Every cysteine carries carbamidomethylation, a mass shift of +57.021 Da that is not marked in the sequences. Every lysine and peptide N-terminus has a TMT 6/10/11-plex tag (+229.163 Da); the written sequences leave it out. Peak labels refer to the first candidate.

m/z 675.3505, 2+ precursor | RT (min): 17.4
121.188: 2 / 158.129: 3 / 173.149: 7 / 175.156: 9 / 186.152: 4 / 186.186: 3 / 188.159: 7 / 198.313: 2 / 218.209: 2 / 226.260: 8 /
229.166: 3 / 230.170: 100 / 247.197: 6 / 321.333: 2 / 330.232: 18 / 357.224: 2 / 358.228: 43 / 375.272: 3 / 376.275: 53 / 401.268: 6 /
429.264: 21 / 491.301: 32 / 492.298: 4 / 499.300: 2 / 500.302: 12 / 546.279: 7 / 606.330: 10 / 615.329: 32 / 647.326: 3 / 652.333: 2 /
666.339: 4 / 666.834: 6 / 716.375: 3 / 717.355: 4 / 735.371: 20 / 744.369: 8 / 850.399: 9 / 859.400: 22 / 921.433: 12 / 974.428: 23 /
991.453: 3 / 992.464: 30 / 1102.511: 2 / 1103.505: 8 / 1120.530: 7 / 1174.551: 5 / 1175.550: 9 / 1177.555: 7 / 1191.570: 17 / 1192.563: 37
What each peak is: 376.275 y1 +K, 491.301 y2 +D, 606.330 y3 +D, 735.371 y4 +E, 850.399 y5 +D, 921.433 y6 +A, 992.464 y7 +A, 358.228 b1 +Q, 429.264 b2 +A, 500.302 b3 +A, 615.329 b4 +D, 744.369 b5 +E, 859.400 b6 +D, 974.428 b7 +D, 717.355 y4-H2O, 330.232 a1, 401.268 a2, 716.375 a5, 666.339 precursor-H2O²⁺, 666.834 precursor-NH3²⁺, 230.170 intact tag
Best match: QAADEDDK (99%)
Formula: C50[13C]8H94N12[15N]2O22; Calculated monoisotopic mass: 1348.6876 Da; Mass error: -0.9 ppm; Share of listed intensity explained: 73%; Cleavages seen: 7 of 7; Source protein: Protein PRRC2A (PRRC2A, P48634); Protein positions: 812-819; Species: Homo sapiens

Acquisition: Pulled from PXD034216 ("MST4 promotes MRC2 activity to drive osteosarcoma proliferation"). The material is from Homo sapiens. Sample conditions: strain: SaOS-2; material: osteosarcoma cells; tmt mix: MST4 overexpression and empty vector control, three replicates each. Digested with trypsin. Instrument and fragmentation method: Orbitrap Fusion, HCD.